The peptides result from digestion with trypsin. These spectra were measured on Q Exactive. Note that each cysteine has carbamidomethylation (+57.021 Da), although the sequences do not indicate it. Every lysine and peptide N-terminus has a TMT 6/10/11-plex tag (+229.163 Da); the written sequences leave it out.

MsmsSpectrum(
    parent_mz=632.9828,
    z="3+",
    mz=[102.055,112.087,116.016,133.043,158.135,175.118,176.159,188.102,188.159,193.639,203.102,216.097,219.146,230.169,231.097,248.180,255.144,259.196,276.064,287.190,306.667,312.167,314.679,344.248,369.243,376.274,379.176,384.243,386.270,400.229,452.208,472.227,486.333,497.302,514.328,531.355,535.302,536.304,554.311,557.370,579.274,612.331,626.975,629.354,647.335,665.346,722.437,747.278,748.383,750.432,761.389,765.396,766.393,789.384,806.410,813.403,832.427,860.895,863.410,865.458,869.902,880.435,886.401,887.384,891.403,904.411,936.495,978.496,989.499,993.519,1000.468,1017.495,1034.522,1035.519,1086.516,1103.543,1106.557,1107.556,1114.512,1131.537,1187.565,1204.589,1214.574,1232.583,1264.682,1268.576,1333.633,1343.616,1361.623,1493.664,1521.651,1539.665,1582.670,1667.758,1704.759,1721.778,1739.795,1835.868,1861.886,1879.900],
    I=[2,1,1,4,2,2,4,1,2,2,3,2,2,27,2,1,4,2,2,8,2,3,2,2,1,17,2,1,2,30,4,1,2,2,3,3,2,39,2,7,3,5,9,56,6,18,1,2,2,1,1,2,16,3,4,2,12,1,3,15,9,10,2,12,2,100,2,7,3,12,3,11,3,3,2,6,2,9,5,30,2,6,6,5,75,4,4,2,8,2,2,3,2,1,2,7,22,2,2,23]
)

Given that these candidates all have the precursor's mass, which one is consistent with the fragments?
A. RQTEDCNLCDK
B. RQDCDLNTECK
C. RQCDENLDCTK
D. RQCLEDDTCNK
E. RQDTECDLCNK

Option B.

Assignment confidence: secure, 99%
Ions assigned: 904.411 b5 | 629.354 b3 | 536.304 y2 | 1131.537 b7 | 230.169 tag ion | 665.346 y3 | 376.274 y1 | 766.393 y4 | 993.519 y6 | 887.384 b5-17 | 1017.495 b6 | 880.435 y5 | 626.975 p-18^3+ | 1361.623 b9 | 1103.543 a7 | 1204.589 a8 | 647.335 y3-18 | 1214.574 b8-18 | 1232.583 b8 | 1114.512 b7-17 | 612.331 b3-17 | 133.043 immonium C(cam) | 1268.576 y8 | 1333.633 a9 | 989.499 a6 | 789.384 b4 | 863.410 y5-17 | 1000.468 b6-17 | 203.102 int(TE-28) | 514.328 b2 | 386.270 b1 | 886.401 b5-18 | 306.667 b3-17^2+ | 102.055 immonium E | 231.097 int(TE) | 1343.616 b9-18 | 486.333 a2 | 1521.651 b10 | 216.097 int(NT) | 497.302 b2-17 | 748.383 y4-18 | 276.064 int(DC) | 193.639 b1^2+ | 1493.664 a10 | 188.102 int(NT-28) | 761.389 a4 | 112.087 immonium R-17